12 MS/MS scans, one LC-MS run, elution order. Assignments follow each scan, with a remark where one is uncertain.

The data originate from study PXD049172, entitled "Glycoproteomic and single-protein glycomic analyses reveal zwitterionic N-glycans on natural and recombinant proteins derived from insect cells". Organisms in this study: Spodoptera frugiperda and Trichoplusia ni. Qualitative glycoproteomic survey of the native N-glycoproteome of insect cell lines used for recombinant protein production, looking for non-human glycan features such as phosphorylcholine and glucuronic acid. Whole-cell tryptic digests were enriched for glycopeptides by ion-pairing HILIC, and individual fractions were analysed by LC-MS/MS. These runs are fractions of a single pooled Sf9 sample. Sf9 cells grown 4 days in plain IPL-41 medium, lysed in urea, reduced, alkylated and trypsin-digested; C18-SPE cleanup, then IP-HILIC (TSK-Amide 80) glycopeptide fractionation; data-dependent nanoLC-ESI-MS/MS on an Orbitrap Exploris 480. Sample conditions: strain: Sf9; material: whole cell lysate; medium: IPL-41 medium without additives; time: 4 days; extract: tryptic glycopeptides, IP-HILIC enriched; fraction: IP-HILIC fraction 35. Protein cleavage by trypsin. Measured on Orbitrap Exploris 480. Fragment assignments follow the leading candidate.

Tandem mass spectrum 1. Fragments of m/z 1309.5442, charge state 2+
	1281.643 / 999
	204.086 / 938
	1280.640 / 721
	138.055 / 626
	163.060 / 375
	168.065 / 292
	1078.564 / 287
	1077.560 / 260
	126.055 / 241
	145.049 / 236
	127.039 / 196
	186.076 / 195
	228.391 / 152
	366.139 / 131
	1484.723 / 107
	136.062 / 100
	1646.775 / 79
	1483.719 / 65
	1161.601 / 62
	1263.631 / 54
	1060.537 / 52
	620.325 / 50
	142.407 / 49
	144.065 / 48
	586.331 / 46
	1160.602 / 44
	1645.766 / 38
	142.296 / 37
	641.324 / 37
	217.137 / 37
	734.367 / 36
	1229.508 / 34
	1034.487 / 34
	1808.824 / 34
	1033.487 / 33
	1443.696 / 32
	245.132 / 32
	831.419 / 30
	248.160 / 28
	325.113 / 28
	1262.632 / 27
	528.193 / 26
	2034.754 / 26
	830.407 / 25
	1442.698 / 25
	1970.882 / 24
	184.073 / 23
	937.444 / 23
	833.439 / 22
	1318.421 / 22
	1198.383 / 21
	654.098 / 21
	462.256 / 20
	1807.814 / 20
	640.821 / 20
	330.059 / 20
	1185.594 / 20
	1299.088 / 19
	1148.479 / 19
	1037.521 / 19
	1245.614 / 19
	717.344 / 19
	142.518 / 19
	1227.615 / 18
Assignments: 1281.64 -> Y1 isotope, 204.09 -> HexNAc, 1280.64 -> Y1, 138.06 -> HexNAc fragment, 168.07 -> HexNAc-2H2O, 1078.56 -> Y0 isotope, 1077.56 -> Y0, 186.08 -> HexNAc-H2O, 366.14 -> HexHexNAc, 1484.72 -> Y2 isotope, 1483.72 -> Y2, 620.33 -> y(6), 144.07 -> HexNAc fragment, 1645.77 -> Y3, 217.14 -> a(2), 734.37 -> y(7), 1808.82 -> Y4 isotope, 245.13 -> b(2), 248.16 -> y(2), 528.19 -> Hex2HexNAc, 830.41 -> b(8), 833.44 -> y(8), 462.26 -> y(4), 1807.81 -> Y4, 640.82 -> Y1^2, 717.34 -> y(7)-NH3
Putative IDs:
* MLVN(+1540.53)GTVDTK, probability 90%
Formula: C103H176N14O61S
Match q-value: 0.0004

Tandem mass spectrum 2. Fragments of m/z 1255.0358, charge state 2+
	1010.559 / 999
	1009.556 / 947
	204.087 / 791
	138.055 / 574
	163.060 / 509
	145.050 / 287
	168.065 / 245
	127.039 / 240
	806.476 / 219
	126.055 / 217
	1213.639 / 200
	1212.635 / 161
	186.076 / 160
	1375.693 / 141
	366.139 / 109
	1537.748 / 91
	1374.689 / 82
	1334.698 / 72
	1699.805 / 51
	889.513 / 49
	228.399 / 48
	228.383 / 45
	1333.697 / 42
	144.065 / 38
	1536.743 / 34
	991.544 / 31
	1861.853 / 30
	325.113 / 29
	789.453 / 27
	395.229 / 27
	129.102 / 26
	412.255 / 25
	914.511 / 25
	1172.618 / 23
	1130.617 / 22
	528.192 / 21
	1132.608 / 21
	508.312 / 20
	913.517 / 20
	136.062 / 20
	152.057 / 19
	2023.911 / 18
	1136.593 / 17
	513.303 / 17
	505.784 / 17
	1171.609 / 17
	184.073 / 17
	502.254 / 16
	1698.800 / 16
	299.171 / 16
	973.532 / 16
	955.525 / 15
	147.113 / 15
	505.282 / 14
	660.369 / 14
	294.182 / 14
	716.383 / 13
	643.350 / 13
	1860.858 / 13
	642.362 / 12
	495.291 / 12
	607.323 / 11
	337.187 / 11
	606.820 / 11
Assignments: 1010.56 -> Y1 isotope, 1009.56 -> Y1, 204.09 -> HexNAc, 138.06 -> HexNAc fragment, 168.07 -> HexNAc-2H2O, 806.48 -> Y0, 1213.64 -> Y2 isotope, 1212.64 -> Y2, 186.08 -> HexNAc-H2O, 366.14 -> HexHexNAc, 1374.69 -> Y3, 144.07 -> HexNAc fragment, 1536.74 -> Y4, 395.23 -> y(3), 129.10 -> y(1)-H2O, 412.26 -> b(4), 528.19 -> Hex2HexNAc, 508.31 -> y(4), 513.30 -> b(5), 505.78 -> Y1^2 isotope, 1698.80 -> Y5, 299.17 -> b(3), 147.11 -> y(1), 505.28 -> Y1^2, 660.37 -> b(6), 294.18 -> y(2), 643.35 -> b(6)-NH3, 642.36 -> b(6)-H2O, 495.29 -> b(5)-H2O, 607.32 -> Y2^2 isotope, 606.82 -> Y2^2
Putative IDs:
* LAN(+1702.58)LTFK, probability 90%
Formula: C102H169N11O60
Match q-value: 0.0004
Protein's organism: Spodoptera frugiperda

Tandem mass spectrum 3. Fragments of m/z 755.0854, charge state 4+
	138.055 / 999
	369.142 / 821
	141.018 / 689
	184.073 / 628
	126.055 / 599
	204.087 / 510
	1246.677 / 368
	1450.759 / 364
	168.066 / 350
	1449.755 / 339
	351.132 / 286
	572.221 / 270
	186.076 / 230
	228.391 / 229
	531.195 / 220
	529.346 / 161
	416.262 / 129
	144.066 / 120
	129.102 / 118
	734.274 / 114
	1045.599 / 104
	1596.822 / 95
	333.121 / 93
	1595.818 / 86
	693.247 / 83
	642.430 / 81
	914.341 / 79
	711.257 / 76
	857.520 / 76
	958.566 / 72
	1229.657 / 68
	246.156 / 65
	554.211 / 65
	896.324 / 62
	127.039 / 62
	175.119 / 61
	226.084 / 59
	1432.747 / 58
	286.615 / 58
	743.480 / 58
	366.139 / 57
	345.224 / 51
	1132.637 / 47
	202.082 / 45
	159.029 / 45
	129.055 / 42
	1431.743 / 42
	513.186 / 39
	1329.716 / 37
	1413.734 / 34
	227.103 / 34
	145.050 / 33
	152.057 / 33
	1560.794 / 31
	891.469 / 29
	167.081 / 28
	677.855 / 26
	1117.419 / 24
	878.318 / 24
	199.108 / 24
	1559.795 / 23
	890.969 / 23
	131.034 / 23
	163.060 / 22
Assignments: 138.06 -> HexNAc fragment, 184.07 -> b(2)-H2O, 204.09 -> HexNAc, 1246.68 -> Y0, 1450.76 -> Y1 isotope, 168.07 -> HexNAc-2H2O, 1449.76 -> Y1, 186.08 -> HexNAc-H2O, 529.35 -> y(5), 416.26 -> y(4), 144.07 -> HexNAc fragment, 1045.60 -> y(10), 1596.82 -> Y1+Fuc isotope, 1595.82 -> Y1+Fuc, 642.43 -> y(6), 857.52 -> y(8), 958.57 -> y(9), 246.16 -> y(2), 175.12 -> y(1), 743.48 -> y(7), 366.14 -> HexHexNAc, 345.22 -> y(3), 1132.64 -> y(11), 202.08 -> b(2)
Putative IDs:
* N(+1768.64)SSTNTLLAVAR via the M+2 peak, probability 90%
Formula: C119H203N21O68
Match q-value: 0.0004

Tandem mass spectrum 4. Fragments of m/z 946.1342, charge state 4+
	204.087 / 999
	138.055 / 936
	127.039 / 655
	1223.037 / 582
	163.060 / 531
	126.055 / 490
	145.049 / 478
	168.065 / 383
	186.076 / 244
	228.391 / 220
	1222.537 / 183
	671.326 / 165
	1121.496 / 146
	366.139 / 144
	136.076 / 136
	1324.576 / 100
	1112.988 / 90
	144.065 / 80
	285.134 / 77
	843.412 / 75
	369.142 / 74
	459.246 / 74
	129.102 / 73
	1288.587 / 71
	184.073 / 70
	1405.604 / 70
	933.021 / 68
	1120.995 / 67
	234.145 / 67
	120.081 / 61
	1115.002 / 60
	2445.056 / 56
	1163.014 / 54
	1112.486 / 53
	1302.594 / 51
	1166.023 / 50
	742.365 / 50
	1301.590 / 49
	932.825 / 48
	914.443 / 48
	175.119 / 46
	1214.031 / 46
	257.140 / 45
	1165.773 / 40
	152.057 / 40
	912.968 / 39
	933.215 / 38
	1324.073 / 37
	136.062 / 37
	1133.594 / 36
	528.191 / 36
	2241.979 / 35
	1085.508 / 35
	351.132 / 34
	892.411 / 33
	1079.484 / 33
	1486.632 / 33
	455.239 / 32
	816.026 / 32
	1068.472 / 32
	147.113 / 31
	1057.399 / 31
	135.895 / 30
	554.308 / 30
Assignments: 204.09 -> HexNAc, 138.06 -> HexNAc fragment, 168.07 -> HexNAc-2H2O, 186.08 -> HexNAc-H2O, 1222.54 -> Y1^2, 671.33 -> y(5), 1121.50 -> Y0^2 isotope, 366.14 -> HexHexNAc, 136.08 -> imm. Y, 1324.58 -> Y2^2 isotope, 144.07 -> HexNAc fragment, 285.13 -> internal HF, 843.41 -> y(7), 459.25 -> y(3), 1121.00 -> Y0^2, 120.08 -> imm. F, 742.37 -> y(6), 914.44 -> y(8), 175.12 -> y(1), 257.14 -> internal HF-CO, 1324.07 -> Y2^2, 528.19 -> Hex2HexNAc, 1085.51 -> y(10), 1068.47 -> y(10)-NH3, 1057.40 -> b(9)
Putative IDs:
* YGDETSEQFVGN(+1540.53)ATAPDHFR, probability 90%
Formula: C155H233N29O80
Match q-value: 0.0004

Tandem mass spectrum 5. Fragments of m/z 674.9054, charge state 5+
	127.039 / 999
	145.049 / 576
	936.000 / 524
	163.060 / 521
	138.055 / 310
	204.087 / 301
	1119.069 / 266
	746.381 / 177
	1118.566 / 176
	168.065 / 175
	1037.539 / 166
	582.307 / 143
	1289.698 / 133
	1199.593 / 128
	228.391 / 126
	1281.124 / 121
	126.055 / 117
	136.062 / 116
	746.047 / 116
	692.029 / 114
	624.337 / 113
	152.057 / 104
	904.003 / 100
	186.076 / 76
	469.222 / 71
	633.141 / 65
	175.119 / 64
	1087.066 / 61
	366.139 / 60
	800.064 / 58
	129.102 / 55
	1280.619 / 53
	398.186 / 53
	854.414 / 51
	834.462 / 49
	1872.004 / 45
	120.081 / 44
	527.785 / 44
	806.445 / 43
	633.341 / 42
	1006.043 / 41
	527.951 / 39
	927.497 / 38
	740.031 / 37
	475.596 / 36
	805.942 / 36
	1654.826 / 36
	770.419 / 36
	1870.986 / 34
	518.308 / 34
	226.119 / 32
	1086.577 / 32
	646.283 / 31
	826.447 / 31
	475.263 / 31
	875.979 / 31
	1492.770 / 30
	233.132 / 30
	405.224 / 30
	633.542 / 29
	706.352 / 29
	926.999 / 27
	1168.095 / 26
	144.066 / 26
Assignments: 936.00 -> Y1^2, 138.06 -> HexNAc fragment, 204.09 -> HexNAc, 1119.07 -> Y3^2 isotope, 746.38 -> Y3^3 isotope, 1118.57 -> Y3^2, 168.07 -> HexNAc-2H2O, 1037.54 -> Y2^2, 582.31 -> b(5), 1199.59 -> Y4^2, 1281.12 -> Y5^2 isotope, 746.05 -> Y3^3, 692.03 -> Y2^3, 624.34 -> Y1^3, 186.08 -> HexNAc-H2O, 469.22 -> b(4), 175.12 -> y(1), 366.14 -> HexHexNAc, 800.06 -> Y4^3, 1280.62 -> Y5^2, 398.19 -> b(3), 834.46 -> Y0^2, 1872.00 -> Y1 isotope, 1870.99 -> Y1, 518.31 -> b(5)-CH4SO, 233.13 -> a(2), 405.22 -> b(4)-CH4SO, 144.07 -> HexNAc fragment
Putative IDs:
* M(+15.99)LHALPHIN(+1702.58)VTLHR, probability 90%
Formula: C138H228N26O68S
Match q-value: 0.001

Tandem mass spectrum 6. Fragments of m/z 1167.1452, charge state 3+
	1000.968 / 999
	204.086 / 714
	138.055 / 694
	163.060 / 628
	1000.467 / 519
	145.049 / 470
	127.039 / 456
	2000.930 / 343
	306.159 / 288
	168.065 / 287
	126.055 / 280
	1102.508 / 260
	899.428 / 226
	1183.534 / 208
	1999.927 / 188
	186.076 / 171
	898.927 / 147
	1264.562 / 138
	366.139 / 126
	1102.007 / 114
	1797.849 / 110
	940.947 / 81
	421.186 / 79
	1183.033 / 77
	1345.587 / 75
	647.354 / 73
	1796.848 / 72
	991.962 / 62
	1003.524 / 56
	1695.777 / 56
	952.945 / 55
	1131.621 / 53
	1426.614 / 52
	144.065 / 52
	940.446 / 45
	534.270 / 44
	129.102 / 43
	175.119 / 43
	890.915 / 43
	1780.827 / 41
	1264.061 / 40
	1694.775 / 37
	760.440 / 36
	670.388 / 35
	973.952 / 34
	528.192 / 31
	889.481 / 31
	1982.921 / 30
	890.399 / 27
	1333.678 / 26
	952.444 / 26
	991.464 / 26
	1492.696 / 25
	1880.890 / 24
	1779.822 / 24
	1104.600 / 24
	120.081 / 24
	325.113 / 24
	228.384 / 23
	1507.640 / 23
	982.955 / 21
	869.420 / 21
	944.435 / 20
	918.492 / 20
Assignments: 1000.97 -> Y1^2 isotope, 204.09 -> HexNAc, 138.06 -> HexNAc fragment, 1000.47 -> Y1^2, 2000.93 -> Y1 isotope, 306.16 -> y(2), 168.07 -> HexNAc-2H2O, 1102.51 -> Y2^2 isotope, 899.43 -> Y0^2 isotope, 1183.53 -> Y3^2 isotope, 1999.93 -> Y1, 186.08 -> HexNAc-H2O, 898.93 -> Y0^2, 366.14 -> HexHexNAc, 1102.01 -> Y2^2, 1797.85 -> Y0 isotope, 421.19 -> y(3), 1183.03 -> Y3^2, 647.35 -> y(5), 1796.85 -> Y0, 1003.52 -> y(8), 1131.62 -> y(9), 144.07 -> HexNAc fragment, 534.27 -> y(4), 175.12 -> y(1), 1264.06 -> Y4^2, 760.44 -> y(6), 528.19 -> Hex2HexNAc, 889.48 -> y(7), 1333.68 -> y(11), 120.08 -> imm. F
Putative IDs:
* FDN(+1702.58)SSDKNEILIDMR, probability 90%
Formula: C139H227N23O78S
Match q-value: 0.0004
Protein's organism: Spodoptera frugiperda

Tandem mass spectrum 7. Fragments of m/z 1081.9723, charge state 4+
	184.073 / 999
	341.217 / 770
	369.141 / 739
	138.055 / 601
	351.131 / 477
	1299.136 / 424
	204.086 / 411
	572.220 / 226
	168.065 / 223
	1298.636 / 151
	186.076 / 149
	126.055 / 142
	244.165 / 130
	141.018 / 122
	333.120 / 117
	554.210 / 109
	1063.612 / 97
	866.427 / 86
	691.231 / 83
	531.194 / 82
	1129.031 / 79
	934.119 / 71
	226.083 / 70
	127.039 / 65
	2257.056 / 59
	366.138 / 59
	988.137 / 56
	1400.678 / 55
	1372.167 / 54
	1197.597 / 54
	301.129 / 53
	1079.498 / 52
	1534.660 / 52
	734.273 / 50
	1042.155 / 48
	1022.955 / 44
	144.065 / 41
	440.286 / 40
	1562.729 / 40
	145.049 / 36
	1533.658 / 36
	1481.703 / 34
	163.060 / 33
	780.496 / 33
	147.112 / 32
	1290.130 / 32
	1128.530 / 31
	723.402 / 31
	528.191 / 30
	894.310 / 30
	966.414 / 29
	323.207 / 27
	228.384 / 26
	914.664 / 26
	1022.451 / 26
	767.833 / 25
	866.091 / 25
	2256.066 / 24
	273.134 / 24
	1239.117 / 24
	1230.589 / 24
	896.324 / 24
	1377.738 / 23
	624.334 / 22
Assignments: none made
Putative IDs: unassigned

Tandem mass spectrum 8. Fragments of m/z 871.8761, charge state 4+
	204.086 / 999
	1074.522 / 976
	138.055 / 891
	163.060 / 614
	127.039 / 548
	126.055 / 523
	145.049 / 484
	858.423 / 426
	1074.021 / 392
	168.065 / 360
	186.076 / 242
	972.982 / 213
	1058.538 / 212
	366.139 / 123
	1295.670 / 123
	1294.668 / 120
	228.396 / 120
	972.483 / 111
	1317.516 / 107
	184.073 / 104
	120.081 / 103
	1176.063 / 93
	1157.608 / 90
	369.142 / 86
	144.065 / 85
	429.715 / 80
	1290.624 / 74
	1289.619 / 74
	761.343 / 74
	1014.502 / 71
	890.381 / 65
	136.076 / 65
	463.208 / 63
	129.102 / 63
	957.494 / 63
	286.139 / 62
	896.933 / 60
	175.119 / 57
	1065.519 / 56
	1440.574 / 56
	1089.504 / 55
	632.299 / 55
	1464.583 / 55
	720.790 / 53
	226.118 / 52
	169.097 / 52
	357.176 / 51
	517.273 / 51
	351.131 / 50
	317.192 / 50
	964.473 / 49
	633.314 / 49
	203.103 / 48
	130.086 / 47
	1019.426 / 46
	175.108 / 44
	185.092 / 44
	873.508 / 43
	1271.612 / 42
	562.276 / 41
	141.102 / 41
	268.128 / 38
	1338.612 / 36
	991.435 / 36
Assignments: 204.09 -> HexNAc, 1074.52 -> Y1^2 isotope, 138.06 -> HexNAc fragment, 858.42 -> y(8), 1074.02 -> Y1^2, 168.07 -> HexNAc-2H2O, 186.08 -> HexNAc-H2O, 972.98 -> Y0^2 isotope, 1058.54 -> y(10), 366.14 -> HexHexNAc, 1295.67 -> y(12) isotope, 1294.67 -> y(12), 972.48 -> Y0^2, 1157.61 -> y(11), 144.07 -> HexNAc fragment, 429.72 -> y(8)^2, 136.08 -> imm. Y, 463.21 -> y(3), 957.49 -> y(9), 175.12 -> y(1), 226.12 -> internal PGA, 633.31 -> y(5), 562.28 -> y(4)
Putative IDs:
* YN(+1540.53)VC(+57.02)IHVTVPGAAVQC(+57.02)R, probability 90%
Formula: C141H230N28O69S2
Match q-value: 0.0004

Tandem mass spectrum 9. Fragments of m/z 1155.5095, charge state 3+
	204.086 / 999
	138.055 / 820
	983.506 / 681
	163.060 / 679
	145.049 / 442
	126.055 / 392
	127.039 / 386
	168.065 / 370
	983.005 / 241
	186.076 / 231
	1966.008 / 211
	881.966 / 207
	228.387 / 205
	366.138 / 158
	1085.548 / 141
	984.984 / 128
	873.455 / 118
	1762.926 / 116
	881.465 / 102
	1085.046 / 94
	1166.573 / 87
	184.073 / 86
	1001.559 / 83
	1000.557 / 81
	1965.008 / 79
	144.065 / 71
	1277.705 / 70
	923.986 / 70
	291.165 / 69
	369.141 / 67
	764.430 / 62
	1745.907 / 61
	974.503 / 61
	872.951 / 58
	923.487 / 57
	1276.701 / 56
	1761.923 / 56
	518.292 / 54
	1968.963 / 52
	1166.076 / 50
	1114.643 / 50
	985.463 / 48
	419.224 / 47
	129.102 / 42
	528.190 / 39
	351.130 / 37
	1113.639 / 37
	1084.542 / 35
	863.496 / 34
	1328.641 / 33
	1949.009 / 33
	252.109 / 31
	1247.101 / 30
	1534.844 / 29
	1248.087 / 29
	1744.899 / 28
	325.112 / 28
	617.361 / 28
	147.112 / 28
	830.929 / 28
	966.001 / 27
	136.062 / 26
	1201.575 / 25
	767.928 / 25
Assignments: 204.09 -> HexNAc, 138.06 -> HexNAc fragment, 168.07 -> HexNAc-2H2O, 983.01 -> Y1^2, 186.08 -> HexNAc-H2O, 881.97 -> Y0^2 isotope, 366.14 -> HexHexNAc, 1762.93 -> Y0 isotope, 881.47 -> Y0^2, 1001.56 -> y(9) isotope, 1000.56 -> y(9), 1965.01 -> Y1, 144.07 -> HexNAc fragment, 1277.71 -> y(11) isotope, 291.17 -> y(3), 764.43 -> y(7), 1276.70 -> y(11), 1761.92 -> Y0, 518.29 -> y(5), 1114.64 -> y(10) isotope, 419.22 -> y(4), 129.10 -> y(1)-H2O, 528.19 -> Hex2HexNAc, 1113.64 -> y(10), 1084.54 -> Y2^2, 863.50 -> y(8), 617.36 -> y(6), 147.11 -> y(1)
Putative IDs:
* NN(+1702.58)GSIYLHVFVVQSGK, probability 90%
Formula: C144H230N24O73
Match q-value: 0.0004

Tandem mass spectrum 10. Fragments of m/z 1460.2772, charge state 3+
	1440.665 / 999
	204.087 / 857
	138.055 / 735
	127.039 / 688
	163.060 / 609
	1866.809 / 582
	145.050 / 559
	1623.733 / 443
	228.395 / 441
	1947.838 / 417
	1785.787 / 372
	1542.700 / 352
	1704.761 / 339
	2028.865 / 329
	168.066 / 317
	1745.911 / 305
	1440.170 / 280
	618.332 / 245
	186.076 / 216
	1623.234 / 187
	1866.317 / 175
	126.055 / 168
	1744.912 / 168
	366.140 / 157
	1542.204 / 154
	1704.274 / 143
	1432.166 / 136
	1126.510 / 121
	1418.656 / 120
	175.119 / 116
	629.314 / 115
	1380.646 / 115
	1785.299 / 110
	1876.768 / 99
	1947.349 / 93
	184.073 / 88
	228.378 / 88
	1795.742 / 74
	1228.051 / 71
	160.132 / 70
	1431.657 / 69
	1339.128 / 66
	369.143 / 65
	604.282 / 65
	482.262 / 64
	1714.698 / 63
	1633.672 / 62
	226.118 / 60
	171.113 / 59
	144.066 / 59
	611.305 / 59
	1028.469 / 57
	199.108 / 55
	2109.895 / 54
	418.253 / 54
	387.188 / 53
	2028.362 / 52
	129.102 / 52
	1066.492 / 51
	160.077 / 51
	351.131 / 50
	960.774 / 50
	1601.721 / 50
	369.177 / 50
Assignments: none made
Putative IDs: no confident match

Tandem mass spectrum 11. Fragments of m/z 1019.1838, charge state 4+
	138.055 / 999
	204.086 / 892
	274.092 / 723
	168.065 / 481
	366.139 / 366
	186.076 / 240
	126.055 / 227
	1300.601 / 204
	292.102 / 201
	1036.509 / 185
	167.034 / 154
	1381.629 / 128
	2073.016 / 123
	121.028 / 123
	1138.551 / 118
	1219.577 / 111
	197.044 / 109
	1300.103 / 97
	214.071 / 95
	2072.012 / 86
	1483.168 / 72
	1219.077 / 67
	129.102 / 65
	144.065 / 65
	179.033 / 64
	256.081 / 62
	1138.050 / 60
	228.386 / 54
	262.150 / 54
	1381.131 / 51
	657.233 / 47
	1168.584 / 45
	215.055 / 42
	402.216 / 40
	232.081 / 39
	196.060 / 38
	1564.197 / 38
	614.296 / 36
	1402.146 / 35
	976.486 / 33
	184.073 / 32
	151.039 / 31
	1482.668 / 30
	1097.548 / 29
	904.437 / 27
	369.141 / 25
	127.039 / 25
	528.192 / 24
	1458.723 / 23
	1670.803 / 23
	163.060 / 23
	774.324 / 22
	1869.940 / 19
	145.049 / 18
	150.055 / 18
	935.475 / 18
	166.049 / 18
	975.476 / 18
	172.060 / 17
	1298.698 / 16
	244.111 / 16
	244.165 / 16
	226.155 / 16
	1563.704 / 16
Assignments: 138.06 -> HexNAc fragment, 204.09 -> HexNAc, 274.09 -> NeuAc-H2O, 168.07 -> HexNAc-2H2O, 366.14 -> HexHexNAc, 186.08 -> HexNAc-H2O, 1300.60 -> Y4^2 isotope, 292.10 -> NeuAc, 1036.51 -> Y1^2, 1381.63 -> Y5^2 isotope, 2073.02 -> Y1 isotope, 1138.55 -> Y2^2 isotope, 1219.58 -> Y3^2 isotope, 1300.10 -> Y4^2, 2072.01 -> Y1, 1219.08 -> Y3^2, 144.07 -> HexNAc fragment, 1138.05 -> Y2^2, 262.15 -> y(2), 1381.13 -> Y5^2, 657.23 -> HexHexNAcNeuAc, 1168.58 -> b(10), 402.22 -> b(3), 614.30 -> b(5), 1097.55 -> b(9), 528.19 -> Hex2HexNAc, 774.32 -> b(6)
Putative IDs:
* KLC(+57.02)PDC(+57.02)PLLAPLN(+2204.77)DSR, probability 90%
Formula: C163H269N29O86S2
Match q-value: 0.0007
Protein's organism: Bos taurus

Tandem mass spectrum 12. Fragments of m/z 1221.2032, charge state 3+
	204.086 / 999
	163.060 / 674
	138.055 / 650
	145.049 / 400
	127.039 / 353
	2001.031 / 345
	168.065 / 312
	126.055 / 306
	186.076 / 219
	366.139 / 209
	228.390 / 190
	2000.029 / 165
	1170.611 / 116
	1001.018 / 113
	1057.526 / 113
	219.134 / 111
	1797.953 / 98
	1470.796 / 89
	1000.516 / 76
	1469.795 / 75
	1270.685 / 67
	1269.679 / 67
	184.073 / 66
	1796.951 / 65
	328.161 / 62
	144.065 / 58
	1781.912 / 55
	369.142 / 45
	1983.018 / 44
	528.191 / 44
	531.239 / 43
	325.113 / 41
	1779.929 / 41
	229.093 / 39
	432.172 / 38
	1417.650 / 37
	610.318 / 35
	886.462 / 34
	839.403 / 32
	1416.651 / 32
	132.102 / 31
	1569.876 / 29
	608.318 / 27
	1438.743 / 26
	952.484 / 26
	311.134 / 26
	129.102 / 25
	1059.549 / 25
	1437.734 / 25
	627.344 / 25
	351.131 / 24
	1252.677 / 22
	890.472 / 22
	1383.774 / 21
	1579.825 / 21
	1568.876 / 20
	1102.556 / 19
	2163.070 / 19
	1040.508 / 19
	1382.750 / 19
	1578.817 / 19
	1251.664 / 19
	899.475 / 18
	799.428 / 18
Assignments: none made
Putative IDs: no reliable match